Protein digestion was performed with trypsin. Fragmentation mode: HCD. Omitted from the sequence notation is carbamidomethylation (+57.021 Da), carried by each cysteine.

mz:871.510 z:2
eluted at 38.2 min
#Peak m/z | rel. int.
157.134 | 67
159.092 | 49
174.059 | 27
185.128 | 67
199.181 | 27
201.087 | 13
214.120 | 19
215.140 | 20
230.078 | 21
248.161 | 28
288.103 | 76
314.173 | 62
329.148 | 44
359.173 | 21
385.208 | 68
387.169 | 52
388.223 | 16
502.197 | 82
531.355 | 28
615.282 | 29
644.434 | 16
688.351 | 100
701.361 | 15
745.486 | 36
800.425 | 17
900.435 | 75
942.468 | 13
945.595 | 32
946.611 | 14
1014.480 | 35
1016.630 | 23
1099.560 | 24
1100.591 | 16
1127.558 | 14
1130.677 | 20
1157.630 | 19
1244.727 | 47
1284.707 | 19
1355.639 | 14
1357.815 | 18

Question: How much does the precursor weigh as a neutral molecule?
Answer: It is 1741.005 Da, since (m/z − 1.00728) × 2 gives that value.

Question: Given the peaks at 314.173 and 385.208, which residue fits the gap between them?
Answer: It works out to 71.035, which fits alanine (A) (residue mass 71.037).

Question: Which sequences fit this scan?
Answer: ALEAINNASITIGLITK (confidence 99%)

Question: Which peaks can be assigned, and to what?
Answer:
248.161,y2 +TK
531.355,y5 +GLI
644.434,y6 +I
745.486,y7 +T
945.595,y9 +SI
1016.630,y10 +A
1130.677,y11 +N
1244.727,y12 +N
1357.815,y13 +I
185.128,b2 +AL
314.173,b3 +E
385.208,b4 +A
157.134,a2

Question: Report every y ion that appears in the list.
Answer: y2, y5, y6, y7, y9, y10, y11, y12 and y13.